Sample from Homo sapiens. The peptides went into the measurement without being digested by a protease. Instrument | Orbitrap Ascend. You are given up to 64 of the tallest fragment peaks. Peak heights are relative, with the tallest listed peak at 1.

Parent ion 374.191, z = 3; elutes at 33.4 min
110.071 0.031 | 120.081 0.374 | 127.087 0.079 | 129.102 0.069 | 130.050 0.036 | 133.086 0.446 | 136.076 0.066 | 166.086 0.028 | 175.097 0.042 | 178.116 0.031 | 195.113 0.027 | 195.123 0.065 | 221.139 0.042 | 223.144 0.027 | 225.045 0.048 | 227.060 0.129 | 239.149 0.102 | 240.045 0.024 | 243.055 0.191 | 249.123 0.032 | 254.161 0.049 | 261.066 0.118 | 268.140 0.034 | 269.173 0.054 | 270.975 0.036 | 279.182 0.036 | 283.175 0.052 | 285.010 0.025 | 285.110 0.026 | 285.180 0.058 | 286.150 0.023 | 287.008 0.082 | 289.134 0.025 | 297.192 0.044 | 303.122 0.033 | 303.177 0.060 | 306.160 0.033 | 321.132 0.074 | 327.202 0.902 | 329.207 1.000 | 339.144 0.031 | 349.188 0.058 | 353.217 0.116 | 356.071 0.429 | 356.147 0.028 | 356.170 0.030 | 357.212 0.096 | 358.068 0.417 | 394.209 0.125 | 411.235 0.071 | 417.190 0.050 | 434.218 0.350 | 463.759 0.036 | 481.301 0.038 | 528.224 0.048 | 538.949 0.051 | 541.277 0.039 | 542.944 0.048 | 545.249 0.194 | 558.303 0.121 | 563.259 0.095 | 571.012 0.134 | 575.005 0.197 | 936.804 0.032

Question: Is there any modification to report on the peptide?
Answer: No modification to report.

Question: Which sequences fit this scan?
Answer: KPANFEQRM
Reliability: firm
Other possibilities: none in contention

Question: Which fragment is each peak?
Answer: 120.081 (Imm-F), 279.182 (b3-H2O+), 289.134 (y2-NH3+), 297.192 (b3+), 306.160 (y2+), 394.209 (b4-NH3+), 411.235 (b4+), 417.190 (y3-NH3+), 434.218 (y3+), 541.277 (b5-NH3+), 545.249 (y4-H2O+), 558.303 (b5+), 563.259 (y4+)